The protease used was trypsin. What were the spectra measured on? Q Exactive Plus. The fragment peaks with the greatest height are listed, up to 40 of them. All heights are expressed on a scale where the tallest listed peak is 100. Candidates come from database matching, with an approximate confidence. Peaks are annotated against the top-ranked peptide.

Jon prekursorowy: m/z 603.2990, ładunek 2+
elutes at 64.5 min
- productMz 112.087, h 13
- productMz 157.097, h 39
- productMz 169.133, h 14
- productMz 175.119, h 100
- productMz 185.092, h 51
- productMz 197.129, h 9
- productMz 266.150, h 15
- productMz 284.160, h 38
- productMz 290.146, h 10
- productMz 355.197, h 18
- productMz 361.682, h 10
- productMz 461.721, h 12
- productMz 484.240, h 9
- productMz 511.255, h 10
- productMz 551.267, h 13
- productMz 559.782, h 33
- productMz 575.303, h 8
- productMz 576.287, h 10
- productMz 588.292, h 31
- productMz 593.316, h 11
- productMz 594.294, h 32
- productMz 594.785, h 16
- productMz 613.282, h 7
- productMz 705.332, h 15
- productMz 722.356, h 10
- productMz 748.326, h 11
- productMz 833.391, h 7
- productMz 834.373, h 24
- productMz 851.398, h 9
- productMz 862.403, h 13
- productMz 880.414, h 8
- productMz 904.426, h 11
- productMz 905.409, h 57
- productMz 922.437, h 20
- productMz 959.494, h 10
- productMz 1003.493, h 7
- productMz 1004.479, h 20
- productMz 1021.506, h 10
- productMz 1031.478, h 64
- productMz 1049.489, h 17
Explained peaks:
y1	175.119
y2	290.146
y4	593.316
y5	722.356
y5^2	361.682
y6	851.398
y7	922.437
y7^2	461.721
y8	1021.506
y8^2	511.255
y9^2	559.782
b2	185.092
b3	284.160
b4	355.197
b5	484.240
b6	613.282
b9	1031.478
y4-18	575.303
y4-17	576.287
y5-17	705.332
y6-18	833.391
y6-17	834.373
y7-18	904.426
y7-17	905.409
y8-18	1003.493
y8-17	1004.479
y9-17^2	551.267
b3-18	266.150
a2	157.097
precursor-18^2	594.294
precursor-17^2	594.785
int. PV-28	169.133
int. PV	197.129
R-17 immonium	112.087
Peptide: SPVAEEFRDR
Estimated probability: 99%
Elemental formula: C51H80N16O18
Calculated monoisotopic mass: 1204.5836 Da
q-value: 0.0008
Observed mass: 1204.583 Da
Residues whose order the peaks leave open: F7-R8